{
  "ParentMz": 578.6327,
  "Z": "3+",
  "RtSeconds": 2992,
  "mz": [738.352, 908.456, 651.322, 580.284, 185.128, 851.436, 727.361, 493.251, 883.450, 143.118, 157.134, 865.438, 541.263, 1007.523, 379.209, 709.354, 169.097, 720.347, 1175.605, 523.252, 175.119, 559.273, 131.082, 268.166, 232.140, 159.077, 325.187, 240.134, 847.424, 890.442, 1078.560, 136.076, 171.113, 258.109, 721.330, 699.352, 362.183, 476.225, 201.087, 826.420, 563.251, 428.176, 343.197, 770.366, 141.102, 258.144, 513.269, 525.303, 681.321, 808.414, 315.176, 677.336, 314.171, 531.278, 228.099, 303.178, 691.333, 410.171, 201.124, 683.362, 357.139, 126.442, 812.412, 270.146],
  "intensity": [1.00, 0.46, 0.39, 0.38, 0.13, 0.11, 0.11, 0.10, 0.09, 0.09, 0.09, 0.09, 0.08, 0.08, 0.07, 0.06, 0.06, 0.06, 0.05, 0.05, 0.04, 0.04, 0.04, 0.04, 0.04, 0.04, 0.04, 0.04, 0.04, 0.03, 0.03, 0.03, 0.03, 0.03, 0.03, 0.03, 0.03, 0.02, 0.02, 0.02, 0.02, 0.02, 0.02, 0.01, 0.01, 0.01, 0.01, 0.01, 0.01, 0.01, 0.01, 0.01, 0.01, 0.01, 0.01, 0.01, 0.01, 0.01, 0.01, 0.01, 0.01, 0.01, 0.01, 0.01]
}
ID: IAEGSTPAVGISASNFGR [99%]
Modifications: none; Elemental formula: C74H120N22O26; Theoretical neutral mass: 1732.8744 Da; Precursor error: +1.1 ppm; Share of listed intensity explained: 92%; Bonds covered: 14 of 17; Protein match: PPM-type phosphatase domain-containing protein (SMACR_12795, A0A8S8ZX56); Position in protein: 542-559; Organism: Sordaria macrospora; Residues the ladder does not order: I1-A2, G4-T6
Peak identities: internal SA-CO 131.082, internal PA-CO 141.102, internal AV-CO 143.118, a2 157.134, internal SA 159.077, internal PA 169.097, internal AV 171.113, y1 175.119, b2 185.128, internal AE 201.087, internal IS 201.124, y2 232.140, internal GIS-H2O 240.134, internal AEG 258.109, internal GIS 258.144, internal PAV 268.166, internal TPA 270.146, b3 314.171, internal PAVG 325.187, y3-NH3 362.183, y3 379.209, y4-NH3 476.225, y4 493.251, internal PAVGIS 525.303, a6 531.278, b6-H2O 541.263, b6 559.273, y5-NH3 563.251, y5 580.284, y6 651.322, b8-H2O 709.354, y7-H2O 720.347, y7-NH3 721.330, b8 727.361, y7 738.352, b9-H2O 808.414, y8 851.436, b10-H2O 865.438, b10 883.450, y9-H2O 890.442, y9 908.456, y10 1007.523, y11 1078.560, y12 1175.605

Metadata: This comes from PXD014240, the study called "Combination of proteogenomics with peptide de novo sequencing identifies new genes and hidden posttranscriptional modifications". The sample was sourced from Sordaria macrospora. Experimental condition: strain: R19027 (wild type); genotype: wild type; genome: PRJNA391581; material: mycelium; time: 7 days; medium: BMM liquid medium; method: trypsin digestion, pH 8. Protease for the digest: trypsin.